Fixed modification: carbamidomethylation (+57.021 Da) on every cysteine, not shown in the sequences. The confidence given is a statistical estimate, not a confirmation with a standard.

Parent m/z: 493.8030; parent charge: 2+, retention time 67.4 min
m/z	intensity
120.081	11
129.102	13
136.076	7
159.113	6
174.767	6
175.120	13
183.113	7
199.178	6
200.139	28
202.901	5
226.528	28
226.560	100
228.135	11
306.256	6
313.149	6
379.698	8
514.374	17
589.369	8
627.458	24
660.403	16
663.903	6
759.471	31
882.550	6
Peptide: NLVASLLTR
Probability correct: 99%
Other candidates: nothing close
Theoretical neutral mass: 985.5920 Da
Matched intensity: 29%
Cleavages seen: 4 of 8
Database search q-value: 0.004
Peak identities:
y1	175.120
y5	589.369
y6	660.403
y7	759.471
b2	228.135
a2	200.139

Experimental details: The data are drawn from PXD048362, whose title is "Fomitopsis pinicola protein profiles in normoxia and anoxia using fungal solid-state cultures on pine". Sample: Fomitopsis pinicola. Protease: trypsin. The mass spectrometer was Orbitrap Exploris 480.